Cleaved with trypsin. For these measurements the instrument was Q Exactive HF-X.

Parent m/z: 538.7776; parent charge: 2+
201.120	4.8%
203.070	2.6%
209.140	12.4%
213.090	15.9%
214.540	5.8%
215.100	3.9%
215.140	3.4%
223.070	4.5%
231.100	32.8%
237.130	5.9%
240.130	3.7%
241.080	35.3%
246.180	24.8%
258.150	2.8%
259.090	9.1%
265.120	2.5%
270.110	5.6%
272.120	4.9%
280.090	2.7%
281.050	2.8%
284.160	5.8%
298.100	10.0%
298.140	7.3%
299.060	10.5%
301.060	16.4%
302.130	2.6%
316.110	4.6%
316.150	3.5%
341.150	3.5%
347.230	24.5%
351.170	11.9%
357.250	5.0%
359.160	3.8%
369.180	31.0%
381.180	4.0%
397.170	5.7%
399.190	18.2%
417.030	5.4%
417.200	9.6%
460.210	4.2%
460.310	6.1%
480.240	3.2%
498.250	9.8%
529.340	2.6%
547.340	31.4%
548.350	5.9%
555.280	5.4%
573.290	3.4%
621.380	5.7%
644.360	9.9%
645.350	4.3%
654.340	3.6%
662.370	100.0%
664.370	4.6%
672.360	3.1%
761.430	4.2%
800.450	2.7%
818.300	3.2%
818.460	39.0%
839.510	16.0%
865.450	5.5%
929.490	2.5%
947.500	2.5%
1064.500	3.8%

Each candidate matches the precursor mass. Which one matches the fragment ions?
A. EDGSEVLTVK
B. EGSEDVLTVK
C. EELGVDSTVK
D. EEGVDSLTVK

D, that is, EEGVDSLTVK. Ion types: b and y; matched: 4 for A, 4 for B, 5 for C and 10 for D.

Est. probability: 99%
Labelled peaks:
* 215.100 = int. VD
* 215.140 = int. LT
* 231.100 = a2
* 241.080 = b2-H2O
* 246.180 = y2
* 259.090 = b2
* 272.120 = int. GVD
* 298.100 = b3-H2O
* 298.140 = int. DSL-H2O
* 316.110 = b3
* 316.150 = int. DSL
* 347.230 = y3
* 397.170 = b4-H2O
* 460.310 = y4
* 529.340 = y5-H2O
* 547.340 = y5
* 644.360 = y6-H2O
* 645.350 = y6-NH3
* 662.370 = y6
* 761.430 = y7
* 800.450 = y8-H2O
* 818.460 = y8
* 929.490 = y9-H2O
* 947.500 = y9